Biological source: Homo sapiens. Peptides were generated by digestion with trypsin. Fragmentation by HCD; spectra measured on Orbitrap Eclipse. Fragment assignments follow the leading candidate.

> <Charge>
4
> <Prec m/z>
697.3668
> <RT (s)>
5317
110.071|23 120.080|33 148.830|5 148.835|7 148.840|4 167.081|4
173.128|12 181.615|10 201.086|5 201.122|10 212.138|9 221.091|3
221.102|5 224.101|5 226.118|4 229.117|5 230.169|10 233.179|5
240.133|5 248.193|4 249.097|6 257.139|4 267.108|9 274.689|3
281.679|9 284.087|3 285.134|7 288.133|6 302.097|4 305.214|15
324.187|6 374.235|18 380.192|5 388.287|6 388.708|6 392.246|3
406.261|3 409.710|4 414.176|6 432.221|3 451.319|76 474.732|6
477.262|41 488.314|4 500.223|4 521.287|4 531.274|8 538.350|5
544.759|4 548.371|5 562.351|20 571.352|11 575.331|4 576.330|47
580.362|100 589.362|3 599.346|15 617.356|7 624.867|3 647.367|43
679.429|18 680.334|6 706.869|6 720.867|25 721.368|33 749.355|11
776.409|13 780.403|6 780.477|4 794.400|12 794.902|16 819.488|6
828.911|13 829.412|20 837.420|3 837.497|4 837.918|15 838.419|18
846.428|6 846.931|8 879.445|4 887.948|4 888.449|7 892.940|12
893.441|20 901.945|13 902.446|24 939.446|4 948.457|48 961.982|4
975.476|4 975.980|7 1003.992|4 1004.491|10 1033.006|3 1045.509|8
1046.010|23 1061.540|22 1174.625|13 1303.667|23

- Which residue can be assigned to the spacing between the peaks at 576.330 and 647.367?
  For a gap of 71.037, the match is alanine (A), with residue mass 71.037.

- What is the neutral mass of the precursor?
  Evaluating 4 × (m/z − 1.00728) gives 2785.438 Da.

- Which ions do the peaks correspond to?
  - y1, 451.32
- y2, 580.36
- y3, 679.43
- y4, 780.48
- y5, 837.50
- b2, 477.26
- b3, 576.33
- b4, 647.37
- b5, 776.41
- b7, 948.46
- b8, 1061.54
- b9, 1174.63
- b10, 1303.67
- b11^2+, 720.87
- b12^2+, 794.40
- b13^2+, 837.92
- b14^2+, 901.95
- b15^2+, 975.48
- b16^2+, 1003.99
- y2-H2O, 562.35
- y2-H2O^2+, 281.68
- y5-H2O, 819.49
- b13-H2O^2+, 828.91
- b14-H2O^2+, 892.94
- b17-H2O^2+, 1045.51
- b17-NH3^2+, 1046.01
- internal TV-CO, 173.13
- internal AE, 201.09
- internal TV, 201.12
- internal DL, 229.12
- internal EH-H2O, 249.10
- internal HF-CO, 257.14
- internal EH, 267.11
- internal EGD-H2O, 284.09
- internal HF, 285.13
- internal EGD, 302.10
- internal IEH, 380.19
- internal EHF, 414.18
- internal HFSQ, 500.22
- H immonium, 110.07
- F immonium, 120.08
- whole tag, 305.21
- b11^2+ iso1, 721.37
- b12^2+ iso1, 794.90
- b13-H2O^2+ iso1, 829.41
- b13^2+ iso1, 838.42
- b14-H2O^2+ iso1, 893.44
- b14^2+ iso1, 902.45
- b15^2+ iso1, 975.98

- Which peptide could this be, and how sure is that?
  [TMTpro]-GDVAEGDLIEHFSQFGTVEK[TMTpro]
How sure: 0.99

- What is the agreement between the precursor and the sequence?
  The m/z calculates to 697.3678, so the error is -1.4 ppm.